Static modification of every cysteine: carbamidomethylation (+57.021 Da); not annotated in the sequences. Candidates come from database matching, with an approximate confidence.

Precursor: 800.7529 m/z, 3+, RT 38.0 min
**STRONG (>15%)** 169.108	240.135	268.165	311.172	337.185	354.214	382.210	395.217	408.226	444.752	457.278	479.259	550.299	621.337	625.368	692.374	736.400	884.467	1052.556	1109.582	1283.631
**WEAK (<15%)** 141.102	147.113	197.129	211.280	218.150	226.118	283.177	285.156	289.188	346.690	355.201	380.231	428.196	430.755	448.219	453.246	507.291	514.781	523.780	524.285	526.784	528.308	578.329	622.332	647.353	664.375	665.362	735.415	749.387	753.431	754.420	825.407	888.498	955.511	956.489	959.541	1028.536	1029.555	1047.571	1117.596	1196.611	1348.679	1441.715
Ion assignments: a2 at 141.10 | y1 at 147.11 | int PV at 197.13 | y2 at 218.15 | int QP at 226.12 | b3 at 240.14 | int APV at 268.17 | a4 at 283.18 | int AAAA at 285.16 | y3 at 289.19 | b4 at 311.17 | int PAPA at 337.19 | a5 at 354.21 | int PVAS at 355.20 | b5 at 382.21 | int PAAAP at 408.23 | int PAMQ at 428.20 | y5 at 457.28 | b6 at 479.26 | int PAAAPV at 507.29 | y11(2+) at 526.78 | y6 at 528.31 | b7 at 550.30 | b8 at 621.34 | y7 at 625.37 | a9 at 664.38 | b9 at 692.37 | y8-17 at 736.40 | y8 at 753.43 | y9 at 884.47 | b11 at 888.50 | y10 at 955.51 | b12 at 959.54 | y11 at 1052.56 | y12 at 1109.58 | b14 at 1117.60 | y13 at 1196.61 | y14 at 1283.63 | b17 at 1348.68 | y16 at 1441.72
Call: PAAAAPAAAPVASASSGPAMQPAPAAAK
Reliability: confident
Modifications: none
Precursor mass error: +4.2 ppm
Matched intensity: 81%
Backbone bonds with an ion: 22 of 27
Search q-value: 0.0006
Precursor neutral mass: 2399.237 Da
Order not fixed by the main ion series: P1-A3, P10-V11, S13-A14, P24-A25

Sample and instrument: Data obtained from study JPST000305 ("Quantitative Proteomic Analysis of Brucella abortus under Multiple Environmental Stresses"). The specimen is from Brucella abortus. Sample details: strain: 104-M; material: cells. Enzymatic digestion was performed using trypsin. Which instrument? Q Exactive.